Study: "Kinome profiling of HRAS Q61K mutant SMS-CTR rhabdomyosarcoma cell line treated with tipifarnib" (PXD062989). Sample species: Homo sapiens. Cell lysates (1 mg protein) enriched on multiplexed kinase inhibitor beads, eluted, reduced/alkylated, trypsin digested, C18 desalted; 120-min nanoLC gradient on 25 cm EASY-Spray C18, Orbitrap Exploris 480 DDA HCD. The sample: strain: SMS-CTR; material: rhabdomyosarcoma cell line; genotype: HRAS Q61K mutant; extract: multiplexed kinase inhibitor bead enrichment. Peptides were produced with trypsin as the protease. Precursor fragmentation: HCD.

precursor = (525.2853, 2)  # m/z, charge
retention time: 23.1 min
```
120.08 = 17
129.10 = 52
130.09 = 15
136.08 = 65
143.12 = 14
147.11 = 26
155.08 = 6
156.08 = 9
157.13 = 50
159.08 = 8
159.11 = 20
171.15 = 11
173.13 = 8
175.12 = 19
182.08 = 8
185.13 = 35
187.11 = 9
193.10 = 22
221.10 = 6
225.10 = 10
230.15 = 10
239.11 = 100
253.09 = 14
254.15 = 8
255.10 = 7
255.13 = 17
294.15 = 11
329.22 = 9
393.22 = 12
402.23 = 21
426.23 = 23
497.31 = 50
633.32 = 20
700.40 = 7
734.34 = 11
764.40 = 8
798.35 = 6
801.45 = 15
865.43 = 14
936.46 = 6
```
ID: LATGNTVVM[+15.9949]K - confident
Calculated mass: 1048.5587 Da | Error: -2.5 ppm | Intensity explained: 32% | Bond coverage: 5 of 9 | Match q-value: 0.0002 | Species: Homo sapiens
Ions assigned:
129.10 y1-H2O
130.09 y1-NH3
147.11 y1
157.13 a2
185.13 b2
230.15 y2-CH4SO
294.15 y2
329.22 y3-CH4SO
393.22 y3
700.40 y7-CH4SO
764.40 y7
801.45 y8-CH4SO